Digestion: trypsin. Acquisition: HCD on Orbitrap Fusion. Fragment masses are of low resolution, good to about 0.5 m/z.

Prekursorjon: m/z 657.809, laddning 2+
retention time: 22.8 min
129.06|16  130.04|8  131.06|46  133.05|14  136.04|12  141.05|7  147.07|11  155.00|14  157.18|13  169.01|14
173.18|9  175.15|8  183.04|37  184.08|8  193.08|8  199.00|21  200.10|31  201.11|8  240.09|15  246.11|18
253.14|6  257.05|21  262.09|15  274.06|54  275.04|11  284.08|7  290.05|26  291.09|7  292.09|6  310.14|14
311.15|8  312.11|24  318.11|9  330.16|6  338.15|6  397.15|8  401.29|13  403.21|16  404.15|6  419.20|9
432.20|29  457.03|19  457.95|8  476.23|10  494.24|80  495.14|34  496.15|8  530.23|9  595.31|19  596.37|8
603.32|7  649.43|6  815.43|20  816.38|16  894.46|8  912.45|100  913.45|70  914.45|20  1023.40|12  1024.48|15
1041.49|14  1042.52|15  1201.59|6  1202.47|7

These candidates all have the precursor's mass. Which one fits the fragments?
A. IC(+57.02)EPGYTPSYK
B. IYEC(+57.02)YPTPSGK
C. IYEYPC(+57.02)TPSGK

The answer is A, IC(+57.02)EPGYTPSYK. How many b and y ions does each candidate match? 12 for A, 4 for B and 5 for C.

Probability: 99%
Fragment assignments: 129.06 -> y1-H2O, 136.04 -> immonium Y, 147.07 -> y1, 246.11 -> a2, 257.05 -> b2-NH3, 274.06 -> b2, 310.14 -> y2, 397.15 -> y3, 403.21 -> b3, 404.15 -> b3 M+1, 457.03 -> y8++, 476.23 -> y4-H2O, 494.24 -> y4, 495.14 -> y4 M+1, 595.31 -> y5, 596.37 -> y5 M+1, 815.43 -> y7, 894.46 -> y8-H2O, 912.45 -> y8, 913.45 -> y8 M+1, 1024.48 -> y9-NH3, 1041.49 -> y9, 1201.59 -> y10